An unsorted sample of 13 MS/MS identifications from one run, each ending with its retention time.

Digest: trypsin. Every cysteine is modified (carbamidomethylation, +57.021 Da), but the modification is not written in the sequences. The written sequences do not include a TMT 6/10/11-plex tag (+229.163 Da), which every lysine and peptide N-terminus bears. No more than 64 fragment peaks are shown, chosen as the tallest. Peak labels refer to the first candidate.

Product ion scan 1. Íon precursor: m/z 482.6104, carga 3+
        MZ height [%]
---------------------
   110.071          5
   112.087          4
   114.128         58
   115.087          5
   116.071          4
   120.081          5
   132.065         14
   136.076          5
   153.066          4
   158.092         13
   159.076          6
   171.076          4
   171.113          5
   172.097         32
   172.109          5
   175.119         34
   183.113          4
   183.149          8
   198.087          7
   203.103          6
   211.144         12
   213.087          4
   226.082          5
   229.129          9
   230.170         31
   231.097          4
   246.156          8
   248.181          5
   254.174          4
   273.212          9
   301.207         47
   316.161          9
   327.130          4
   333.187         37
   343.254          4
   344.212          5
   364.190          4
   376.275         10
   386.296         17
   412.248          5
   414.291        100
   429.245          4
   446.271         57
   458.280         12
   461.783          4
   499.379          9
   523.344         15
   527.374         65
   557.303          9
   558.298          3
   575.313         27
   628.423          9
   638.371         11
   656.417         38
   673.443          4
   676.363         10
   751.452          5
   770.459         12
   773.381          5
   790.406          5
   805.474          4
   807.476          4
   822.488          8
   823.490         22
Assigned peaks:
175.119: y1 +R
246.156: y2 +A
333.187: y3 +S
446.271: y4 +L
575.313: y5 +E
676.363: y6 +T
790.406: y7 +N
301.207: b1 +A
414.291: b2 +L
527.374: b3 +L
656.417: b4 +E
770.459: b5 +N
158.092: y1-NH3
229.129: y2-NH3
316.161: y3-NH3
429.245: y4-NH3
557.303: y5-H2O
773.381: y7-NH3
273.212: a1
386.296: a2
499.379: a3
628.423: a4
159.076: int SA
203.103: int TE-CO
213.087: int TE-H2O
231.097: int TE
112.087: immonium R-NH3
230.170: tag ion
Best hit: ALLENTELSAR (almost certain, 99%)
tR = 47.9 min

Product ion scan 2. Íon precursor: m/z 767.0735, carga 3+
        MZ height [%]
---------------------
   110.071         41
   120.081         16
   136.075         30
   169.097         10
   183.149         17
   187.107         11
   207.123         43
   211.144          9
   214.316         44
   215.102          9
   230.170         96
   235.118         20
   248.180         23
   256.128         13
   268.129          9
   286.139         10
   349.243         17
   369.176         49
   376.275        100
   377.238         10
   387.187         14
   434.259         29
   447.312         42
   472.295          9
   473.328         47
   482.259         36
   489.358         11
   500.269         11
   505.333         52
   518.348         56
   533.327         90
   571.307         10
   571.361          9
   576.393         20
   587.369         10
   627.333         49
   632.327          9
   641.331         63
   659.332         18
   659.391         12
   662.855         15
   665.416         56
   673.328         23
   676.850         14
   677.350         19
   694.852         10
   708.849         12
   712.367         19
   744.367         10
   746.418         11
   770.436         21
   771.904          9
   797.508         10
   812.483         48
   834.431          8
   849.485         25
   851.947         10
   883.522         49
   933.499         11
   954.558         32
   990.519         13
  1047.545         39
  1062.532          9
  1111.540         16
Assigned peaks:
376.275: y1 +K
447.312: y2 +A
518.348: y3 +A
665.416: y4 +F
812.483: y5 +F
883.522: y6 +A
954.558: y7 +A
377.238: b1 +F
434.259: b2 +G
533.327: b3 +V
834.431: b6 +PM(+15.99)G
1111.540: b9 +YGG
673.328: b11^2 +PH
708.849: b12^2 +A
744.367: b13^2 +A
770.436: b6-CH4SO
933.499: b7-CH4SO
990.519: b8-CH4SO
1047.545: b9-CH4SO
349.243: a1
505.333: a3
207.123: int PH-CO
235.118: int PH
110.071: immonium H
120.081: immonium F
136.075: immonium Y
230.170: tag ion
Best hit: FGVPM(+15.99)GYGGPHAAFFAAK (almost certain, 99%)
tR = 57.0 min

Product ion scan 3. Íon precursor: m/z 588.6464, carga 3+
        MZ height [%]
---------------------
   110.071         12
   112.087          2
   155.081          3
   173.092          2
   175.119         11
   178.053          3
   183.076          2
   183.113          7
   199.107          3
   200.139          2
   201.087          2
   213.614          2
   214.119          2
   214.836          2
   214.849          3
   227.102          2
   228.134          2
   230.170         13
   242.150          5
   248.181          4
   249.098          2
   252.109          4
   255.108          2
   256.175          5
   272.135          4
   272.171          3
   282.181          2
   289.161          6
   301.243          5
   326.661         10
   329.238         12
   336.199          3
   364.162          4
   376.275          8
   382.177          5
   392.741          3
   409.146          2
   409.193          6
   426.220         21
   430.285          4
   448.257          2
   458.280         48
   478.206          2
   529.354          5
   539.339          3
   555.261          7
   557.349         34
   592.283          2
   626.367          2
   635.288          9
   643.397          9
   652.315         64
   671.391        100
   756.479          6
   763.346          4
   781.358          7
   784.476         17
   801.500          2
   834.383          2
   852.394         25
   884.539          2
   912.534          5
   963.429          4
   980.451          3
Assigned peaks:
175.119: y1 +R
289.161: y2 +N
426.220: y3 +H
213.614: y3^2
555.261: y4 +E
652.315: y5 +P
326.661: y5^2
781.358: y6 +E
852.394: y7 +A
980.451: y8 +Q
329.238: b1 +V
458.280: b2 +E
557.349: b3 +V
671.391: b4 +N
784.476: b5 +L
912.534: b6 +Q
272.135: y2-NH3
409.193: y3-NH3
635.288: y5-NH3
763.346: y6-H2O
382.177: y6-H2O^2
834.383: y7-H2O
963.429: y8-NH3
539.339: b3-H2O
301.243: a1
430.285: a2
529.354: a3
643.397: a4
756.479: a5
884.539: a6
173.092: int AE-CO
183.076: int AE-H2O
199.107: int EP-CO
200.139: int NL-CO
201.087: int AE
214.119: int VN
227.102: int EP
228.134: int NL
242.150: int LQ
252.109: int HN
364.162: int PEH
478.206: int PEHN
110.071: immonium H
112.087: immonium R-NH3
230.170: tag ion
Best hit: VEVNLQAEPEHNR (almost certain, 99%)
tR = 36.9 min

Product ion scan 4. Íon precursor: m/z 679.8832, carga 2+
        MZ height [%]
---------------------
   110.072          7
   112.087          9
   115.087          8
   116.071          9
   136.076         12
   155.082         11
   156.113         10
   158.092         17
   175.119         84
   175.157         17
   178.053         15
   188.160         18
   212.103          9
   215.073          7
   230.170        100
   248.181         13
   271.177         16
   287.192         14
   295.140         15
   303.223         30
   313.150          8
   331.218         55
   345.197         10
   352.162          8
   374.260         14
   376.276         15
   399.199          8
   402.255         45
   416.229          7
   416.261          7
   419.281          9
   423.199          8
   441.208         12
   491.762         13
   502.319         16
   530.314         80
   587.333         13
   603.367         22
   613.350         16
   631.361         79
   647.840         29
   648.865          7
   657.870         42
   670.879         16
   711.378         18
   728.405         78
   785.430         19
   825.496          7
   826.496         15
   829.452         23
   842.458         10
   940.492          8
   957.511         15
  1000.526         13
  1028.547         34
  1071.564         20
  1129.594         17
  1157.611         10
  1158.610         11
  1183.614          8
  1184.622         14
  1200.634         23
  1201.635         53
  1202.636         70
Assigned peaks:
175.119: y1 +R
416.261: y4 +GAL
829.452: y9
957.511: y10 +Q
1028.547: y11 +A
331.218: b1 +T
402.255: b2 +A
530.314: b3 +Q
631.361: b4 +T
785.430: b6 +PG
842.458: b7 +G
1000.526: b9 +TG
1071.564: b10 +A
158.092: y1-NH3
271.177: y2-NH3
940.492: y10-NH3
613.350: b4-H2O
303.223: a1
374.260: a2
502.319: a3
603.367: a4
670.879: prec-H2O^2
155.082: int PG
212.103: int PGG
313.150: int TPGG
441.208: int PGGTGA
112.087: immonium R-NH3
230.170: tag ion
Best hit: TAQTPGGTGALR (almost certain, 99%)
tR = 29.6 min

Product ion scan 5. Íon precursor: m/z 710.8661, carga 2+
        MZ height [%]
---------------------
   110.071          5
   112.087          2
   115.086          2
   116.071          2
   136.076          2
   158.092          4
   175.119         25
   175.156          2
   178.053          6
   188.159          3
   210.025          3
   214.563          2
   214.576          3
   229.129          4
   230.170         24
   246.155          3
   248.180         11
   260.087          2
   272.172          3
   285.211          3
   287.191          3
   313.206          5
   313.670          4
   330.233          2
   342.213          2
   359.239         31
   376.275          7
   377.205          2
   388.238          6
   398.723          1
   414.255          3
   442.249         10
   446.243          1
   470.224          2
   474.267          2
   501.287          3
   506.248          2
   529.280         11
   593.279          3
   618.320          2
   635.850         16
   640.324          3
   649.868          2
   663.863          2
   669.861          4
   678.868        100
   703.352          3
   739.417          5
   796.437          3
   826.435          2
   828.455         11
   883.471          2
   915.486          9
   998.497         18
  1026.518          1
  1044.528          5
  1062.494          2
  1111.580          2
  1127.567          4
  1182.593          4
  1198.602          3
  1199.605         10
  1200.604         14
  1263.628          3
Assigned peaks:
175.119: y1 +R
246.155: y2 +A
359.239: y3 +L
474.267: y4 +D
618.320: y6 +GS
828.455: y8 +PL
915.486: y9 +S
1044.528: y10 +E
377.205: b1 +M(+15.99)
506.248: b2 +E
593.279: b3 +S
1062.494: b8
158.092: y1-NH3
229.129: y2-NH3
342.213: y3-NH3
1026.518: y10-H2O
442.249: b2-CH4SO
529.280: b3-CH4SO
739.417: b5-CH4SO
796.437: b6-CH4SO
883.471: b7-CH4SO
998.497: b8-CH4SO
1111.580: b9-CH4SO
678.868: prec-CH4SO^2
260.087: int GSD
470.224: int PLGSD
112.087: immonium R-NH3
230.170: tag ion
Best hit: M(+15.99)ESPLGSDLAR (almost certain, 99%)
tR = 40.0 min

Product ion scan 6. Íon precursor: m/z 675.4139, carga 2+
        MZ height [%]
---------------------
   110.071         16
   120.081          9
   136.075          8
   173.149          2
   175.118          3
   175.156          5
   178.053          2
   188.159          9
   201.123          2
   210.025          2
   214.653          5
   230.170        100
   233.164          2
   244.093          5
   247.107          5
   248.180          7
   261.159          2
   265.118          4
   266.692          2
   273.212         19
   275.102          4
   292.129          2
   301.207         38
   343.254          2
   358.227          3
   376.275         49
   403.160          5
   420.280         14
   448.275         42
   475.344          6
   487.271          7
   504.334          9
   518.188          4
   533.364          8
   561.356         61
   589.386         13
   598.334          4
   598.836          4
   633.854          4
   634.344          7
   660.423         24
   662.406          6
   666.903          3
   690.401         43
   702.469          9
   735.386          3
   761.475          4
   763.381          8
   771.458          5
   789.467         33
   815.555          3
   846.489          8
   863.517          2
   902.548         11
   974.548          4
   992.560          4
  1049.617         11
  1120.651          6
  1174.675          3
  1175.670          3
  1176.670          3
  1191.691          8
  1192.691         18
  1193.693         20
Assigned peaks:
376.275: y1 +K
504.334: y2 +Q
660.423: y4 +VG
902.548: y6 +IE
1049.617: y7 +F
301.207: b1 +A
448.275: b2 +F
561.356: b3 +I
690.401: b4 +E
789.467: b5 +V
846.489: b6 +G
974.548: b7 +Q
771.458: b5-H2O
273.212: a1
420.280: a2
533.364: a3
662.406: a4
761.475: a5
666.903: prec-NH3^2
233.164: int FI-CO
261.159: int FI
120.081: immonium F
230.170: tag ion
Best hit: AFIEVGQK (almost certain, 99%)
tR = 49.4 min

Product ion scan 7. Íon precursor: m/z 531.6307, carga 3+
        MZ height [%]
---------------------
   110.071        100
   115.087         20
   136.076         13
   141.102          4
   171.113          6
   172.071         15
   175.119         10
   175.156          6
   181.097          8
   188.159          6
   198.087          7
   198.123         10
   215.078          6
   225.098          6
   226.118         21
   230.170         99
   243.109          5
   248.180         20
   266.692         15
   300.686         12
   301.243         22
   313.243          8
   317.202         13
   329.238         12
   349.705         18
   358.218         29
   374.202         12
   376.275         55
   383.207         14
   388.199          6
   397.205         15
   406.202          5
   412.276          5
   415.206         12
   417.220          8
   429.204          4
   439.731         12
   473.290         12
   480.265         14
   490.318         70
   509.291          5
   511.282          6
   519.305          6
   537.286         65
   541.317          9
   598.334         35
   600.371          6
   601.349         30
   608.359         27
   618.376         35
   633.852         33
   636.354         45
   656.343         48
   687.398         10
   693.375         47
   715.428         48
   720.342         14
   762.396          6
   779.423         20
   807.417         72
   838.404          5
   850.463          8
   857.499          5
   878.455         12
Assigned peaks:
376.275: y1 +K
490.318: y2 +N
618.376: y3 +Q
715.428: y4 +P
358.218: y4^2
317.202: b1 +S
480.265: b2 +Y
537.286: b3 +G
636.354: b4 +V
693.375: b5 +G
807.417: b6 +N
878.455: b7 +A
473.290: y2-NH3
601.349: y3-NH3
349.705: y4-NH3^2
509.291: a3
608.359: a4
779.423: a6
850.463: a7
172.071: int GN
198.123: int PQ-CO
226.118: int PQ
243.109: int QN
136.076: immonium Y
230.170: tag ion
Best hit: SYGVGNAPQNK (almost certain, 99%)
tR = 33.9 min

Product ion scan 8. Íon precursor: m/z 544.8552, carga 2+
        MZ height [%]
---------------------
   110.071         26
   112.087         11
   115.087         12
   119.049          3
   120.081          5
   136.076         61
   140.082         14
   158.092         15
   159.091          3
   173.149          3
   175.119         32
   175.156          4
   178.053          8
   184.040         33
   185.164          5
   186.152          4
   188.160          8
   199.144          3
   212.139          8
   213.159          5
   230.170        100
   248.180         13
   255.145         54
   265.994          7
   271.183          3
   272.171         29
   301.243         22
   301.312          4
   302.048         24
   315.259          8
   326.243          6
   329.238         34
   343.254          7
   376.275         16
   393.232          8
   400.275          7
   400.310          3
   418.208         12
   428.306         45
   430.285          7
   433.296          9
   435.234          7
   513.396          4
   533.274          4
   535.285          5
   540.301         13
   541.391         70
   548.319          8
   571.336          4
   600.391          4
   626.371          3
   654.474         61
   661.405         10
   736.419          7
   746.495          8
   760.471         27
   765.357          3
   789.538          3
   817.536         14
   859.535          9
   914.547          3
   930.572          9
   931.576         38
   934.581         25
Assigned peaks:
175.119: y1 +R
272.171: y2 +P
435.234: y3 +Y
548.319: y4 +L
661.405: y5 +I
760.471: y6 +V
329.238: b1 +V
428.306: b2 +V
541.391: b3 +I
654.474: b4 +L
817.536: b5 +Y
158.092: y1-NH3
255.145: y2-NH3
418.208: y3-NH3
301.243: a1
400.310: a2
513.396: a3
789.538: a5
185.164: int VI-CO
213.159: int VI
326.243: int VIL
112.087: immonium R-NH3
136.076: immonium Y
230.170: tag ion
Best hit: VVILYPR (almost certain, 99%)
tR = 52.4 min

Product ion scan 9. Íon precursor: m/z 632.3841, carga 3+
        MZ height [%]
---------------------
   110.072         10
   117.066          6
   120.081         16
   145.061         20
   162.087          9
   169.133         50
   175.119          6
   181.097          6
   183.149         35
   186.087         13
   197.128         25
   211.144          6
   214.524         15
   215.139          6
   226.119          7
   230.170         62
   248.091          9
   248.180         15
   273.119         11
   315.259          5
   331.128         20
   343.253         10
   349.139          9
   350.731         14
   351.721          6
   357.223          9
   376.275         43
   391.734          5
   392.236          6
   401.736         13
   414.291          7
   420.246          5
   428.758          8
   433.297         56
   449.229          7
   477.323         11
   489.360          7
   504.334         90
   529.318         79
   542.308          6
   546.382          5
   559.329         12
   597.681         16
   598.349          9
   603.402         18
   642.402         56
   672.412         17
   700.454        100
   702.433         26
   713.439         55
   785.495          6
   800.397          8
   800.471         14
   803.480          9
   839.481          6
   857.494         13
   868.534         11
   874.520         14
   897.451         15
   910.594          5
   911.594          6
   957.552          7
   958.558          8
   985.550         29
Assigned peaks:
376.275: y1 +K
433.297: y2 +G
504.334: y3 +A
603.402: y4 +V
700.454: y5 +P
350.731: y5^2
910.594: y7 +PL
343.253: b1 +L
414.291: b2 +A
529.318: b3 +D
642.402: b4 +I
713.439: b5 +A
800.471: b6 +S
857.494: b7 +G
985.550: b8 +Q
839.481: b7-H2O
315.259: a1
957.552: a8
117.066: int SG-CO
145.061: int SG
169.133: int PV-CO
183.149: int PL-CO
186.087: int GQ
197.128: int PV
211.144: int PL
226.119: int QP
273.119: int SGQ
230.170: tag ion
911.594: y7 M+1
Best hit: LADIASGQPLPVAGK (almost certain, 99%)
tR = 55.0 min

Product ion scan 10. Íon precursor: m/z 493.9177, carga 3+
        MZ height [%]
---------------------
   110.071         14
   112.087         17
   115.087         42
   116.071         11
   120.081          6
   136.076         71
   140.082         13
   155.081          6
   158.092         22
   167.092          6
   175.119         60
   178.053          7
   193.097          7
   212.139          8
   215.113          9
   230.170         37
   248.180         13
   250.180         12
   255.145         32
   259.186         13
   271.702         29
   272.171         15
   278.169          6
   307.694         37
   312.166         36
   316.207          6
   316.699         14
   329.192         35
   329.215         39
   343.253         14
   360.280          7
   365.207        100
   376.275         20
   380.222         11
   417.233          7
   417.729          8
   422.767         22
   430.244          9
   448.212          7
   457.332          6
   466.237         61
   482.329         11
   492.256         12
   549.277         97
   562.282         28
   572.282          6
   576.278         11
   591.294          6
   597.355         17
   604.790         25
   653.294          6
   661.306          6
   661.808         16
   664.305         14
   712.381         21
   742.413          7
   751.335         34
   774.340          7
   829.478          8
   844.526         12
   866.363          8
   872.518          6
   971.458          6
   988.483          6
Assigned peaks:
175.119: y1 +R
272.171: y2 +P
329.192: y3 +G
492.256: y4 +Y
549.277: y5 +G
664.305: y6 +D
751.335: y7 +S
866.363: y8 +D
343.253: b1 +L
250.180: b2^2 +R
307.694: b3^2 +D
365.207: b4^2 +D
466.237: b6^2 +SD
988.483: b7 +G
576.278: b8^2 +Y
604.790: b9^2 +G
158.092: y1-NH3
255.145: y2-NH3
312.166: y3-NH3
482.329: b2-NH3
597.355: b3-NH3
712.381: b4-NH3
971.458: b7-NH3
155.081: int GP
112.087: immonium R-NH3
136.076: immonium Y
230.170: tag ion
Best hit: LRDDSDGYGPR (almost certain, 99%)
tR = 31.1 min

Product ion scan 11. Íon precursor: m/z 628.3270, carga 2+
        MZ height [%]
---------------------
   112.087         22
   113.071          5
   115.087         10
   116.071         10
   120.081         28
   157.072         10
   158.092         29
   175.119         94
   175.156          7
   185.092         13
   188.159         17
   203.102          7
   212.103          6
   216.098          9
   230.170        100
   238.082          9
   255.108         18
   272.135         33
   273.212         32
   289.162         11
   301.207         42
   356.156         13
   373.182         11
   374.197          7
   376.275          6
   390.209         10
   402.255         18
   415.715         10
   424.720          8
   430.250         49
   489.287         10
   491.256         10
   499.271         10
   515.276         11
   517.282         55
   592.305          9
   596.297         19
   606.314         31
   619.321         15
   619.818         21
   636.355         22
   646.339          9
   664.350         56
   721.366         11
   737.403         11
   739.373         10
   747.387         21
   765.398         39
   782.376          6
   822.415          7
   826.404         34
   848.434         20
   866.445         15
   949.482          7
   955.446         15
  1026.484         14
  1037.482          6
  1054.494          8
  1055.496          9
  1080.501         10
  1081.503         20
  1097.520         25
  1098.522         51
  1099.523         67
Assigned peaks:
175.119: y1 +R
289.162: y2 +N
390.209: y3 +T
491.256: y4 +T
592.305: y5 +T
739.373: y6 +F
826.404: y7 +S
955.446: y8 +E
301.207: b1 +A
430.250: b2 +E
517.282: b3 +S
664.350: b4 +F
765.398: b5 +T
866.445: b6 +T
158.092: y1-NH3
272.135: y2-NH3
373.182: y3-NH3
721.366: y6-H2O
499.271: b3-H2O
646.339: b4-H2O
747.387: b5-H2O
848.434: b6-H2O
949.482: b7-H2O
273.212: a1
402.255: a2
489.287: a3
636.355: a4
737.403: a5
619.321: prec-H2O^2
619.818: prec-NH3^2
185.092: int TT-H2O
203.102: int TT
216.098: int TN
112.087: immonium R-NH3
120.081: immonium F
230.170: tag ion
Best hit: AESFTTTNR (almost certain, 99%)
tR = 31.9 min

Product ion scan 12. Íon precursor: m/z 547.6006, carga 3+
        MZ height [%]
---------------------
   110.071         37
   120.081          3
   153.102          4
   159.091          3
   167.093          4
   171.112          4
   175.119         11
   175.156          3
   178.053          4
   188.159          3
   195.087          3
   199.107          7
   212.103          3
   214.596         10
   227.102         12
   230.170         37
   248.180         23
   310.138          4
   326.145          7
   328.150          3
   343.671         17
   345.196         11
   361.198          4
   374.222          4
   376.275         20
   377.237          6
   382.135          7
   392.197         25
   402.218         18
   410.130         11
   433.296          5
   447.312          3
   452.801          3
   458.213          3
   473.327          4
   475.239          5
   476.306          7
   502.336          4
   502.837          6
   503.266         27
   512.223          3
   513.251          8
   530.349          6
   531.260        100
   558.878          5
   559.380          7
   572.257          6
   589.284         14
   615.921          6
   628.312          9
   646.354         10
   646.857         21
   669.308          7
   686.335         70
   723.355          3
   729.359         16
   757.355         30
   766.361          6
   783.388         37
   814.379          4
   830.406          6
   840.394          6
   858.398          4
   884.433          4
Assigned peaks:
175.119: y1 +R
361.198: y2 +W
475.239: y3 +N
589.284: y4 +N
686.335: y5 +P
343.671: y5^2
783.388: y6 +P
392.197: y6^2
884.433: y7 +T
345.196: b1 +D
402.218: b2 +G
531.260: b3 +E
628.312: b4 +P
757.355: b5 +E
858.398: b6 +T
458.213: y3-NH3
572.257: y4-NH3
669.308: y5-NH3
766.361: y6-NH3
513.251: b3-H2O
840.394: b6-H2O
374.222: a2
503.266: a3
729.359: a5
830.406: a6
171.112: int TP-CO
199.107: int TP
212.103: int PN
227.102: int EP
310.138: int PET-H2O
326.145: int PNN
328.150: int PET
512.223: int PNNW
159.091: immonium W
230.170: tag ion
Best hit: DGEPETPPNNWR (almost certain, 99%)
tR = 37.2 min

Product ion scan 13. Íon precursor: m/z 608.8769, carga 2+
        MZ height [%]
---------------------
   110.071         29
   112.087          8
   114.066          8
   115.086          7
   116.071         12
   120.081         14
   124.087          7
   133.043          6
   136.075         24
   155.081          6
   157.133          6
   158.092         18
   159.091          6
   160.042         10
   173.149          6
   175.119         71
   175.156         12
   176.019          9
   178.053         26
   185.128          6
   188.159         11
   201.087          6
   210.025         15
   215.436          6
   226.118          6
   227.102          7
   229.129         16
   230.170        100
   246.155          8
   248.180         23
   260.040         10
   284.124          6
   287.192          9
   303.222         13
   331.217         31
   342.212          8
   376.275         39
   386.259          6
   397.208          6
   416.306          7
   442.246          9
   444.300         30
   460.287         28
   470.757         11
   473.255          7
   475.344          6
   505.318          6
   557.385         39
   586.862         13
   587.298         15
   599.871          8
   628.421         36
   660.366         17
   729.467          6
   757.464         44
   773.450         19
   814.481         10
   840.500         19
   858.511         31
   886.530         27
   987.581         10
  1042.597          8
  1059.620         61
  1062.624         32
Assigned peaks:
175.119: y1 +R
246.155: y2 +A
460.287: y4 +TL
660.366: y6 +AE
773.450: y7 +L
886.530: y8 +L
331.217: b1 +T
444.300: b2 +L
557.385: b3 +L
628.421: b4 +A
757.464: b5 +E
858.511: b6 +T
158.092: y1-NH3
229.129: y2-NH3
342.212: y3-NH3
840.500: b6-H2O
303.222: a1
416.306: a2
729.467: a5
599.871: prec-H2O^2
157.133: int LA-CO
185.128: int LA
201.087: int AE
112.087: immonium R-NH3
230.170: tag ion
Best hit: TLLAETLAR (almost certain, 99%)
tR = 53.3 min